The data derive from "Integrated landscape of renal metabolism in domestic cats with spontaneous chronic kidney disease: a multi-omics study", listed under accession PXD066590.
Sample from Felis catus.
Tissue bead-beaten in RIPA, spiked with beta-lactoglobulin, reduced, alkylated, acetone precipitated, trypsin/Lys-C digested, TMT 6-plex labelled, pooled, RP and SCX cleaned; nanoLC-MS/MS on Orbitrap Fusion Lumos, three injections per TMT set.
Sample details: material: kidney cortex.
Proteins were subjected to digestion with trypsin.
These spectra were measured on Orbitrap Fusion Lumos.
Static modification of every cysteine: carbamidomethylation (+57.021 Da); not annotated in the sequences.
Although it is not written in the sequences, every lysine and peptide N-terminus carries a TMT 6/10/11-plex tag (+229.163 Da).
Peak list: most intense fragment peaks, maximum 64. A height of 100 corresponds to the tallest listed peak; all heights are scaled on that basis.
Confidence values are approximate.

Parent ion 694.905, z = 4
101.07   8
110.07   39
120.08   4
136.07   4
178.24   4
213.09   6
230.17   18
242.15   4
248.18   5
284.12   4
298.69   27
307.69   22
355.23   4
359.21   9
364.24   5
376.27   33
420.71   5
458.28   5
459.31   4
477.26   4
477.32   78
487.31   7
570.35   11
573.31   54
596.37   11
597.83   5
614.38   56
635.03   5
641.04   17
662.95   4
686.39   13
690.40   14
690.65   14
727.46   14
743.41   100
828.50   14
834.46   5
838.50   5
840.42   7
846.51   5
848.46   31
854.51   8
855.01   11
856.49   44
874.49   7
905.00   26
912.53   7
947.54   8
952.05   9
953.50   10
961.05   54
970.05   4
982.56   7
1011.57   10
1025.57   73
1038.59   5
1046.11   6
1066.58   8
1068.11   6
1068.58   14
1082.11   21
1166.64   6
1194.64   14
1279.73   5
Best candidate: EVDIGIPDATGRLEILQIHTK - confident
Modified residues: only the fixed ones
Formula: C118[13C]8H212N30[15N]2O37
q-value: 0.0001
Protein: Transitional endoplasmic reticulum ATPase (VCP, A0ABI7XMA1)
Location: 366-386
Species: Felis catus
Observed mass: 2775.591 Da
Ion assignments:
101.07 → imm(Q)
110.07 → imm(H)
213.09 → int. PD
230.17 → tag ion
242.15 → int. LQ
284.12 → int. PDA
298.69 → y_3-H2O(2+)
307.69 → y_3(2+)
355.23 → y_4-H2O(2+)
359.21 → b_1
364.24 → y_4(2+)
376.27 → y_1
458.28 → b_2
459.31 → y_2-H2O
477.32 → y_2
570.35 → y_13(3+)
573.31 → b_3
596.37 → y_3-H2O
614.38 → y_3
641.04 → y_15(3+)
686.39 → b_4
690.40 → precursor-H2O(4+)
690.65 → precursor-NH3(4+)
727.46 → y_4
743.41 → b_5
828.50 → a_6
846.51 → y_13-NH3(2+)
848.46 → b_14(2+)
855.01 → y_13(2+)
856.49 → b_6
905.00 → b_15(2+)
912.53 → y_14(2+)
952.05 → y_15-H2O(2+)
961.05 → y_15(2+)
1025.57 → b_17(2+)
1046.11 → y_17(2+)
1068.58 → b_8
1082.11 → b_18(2+)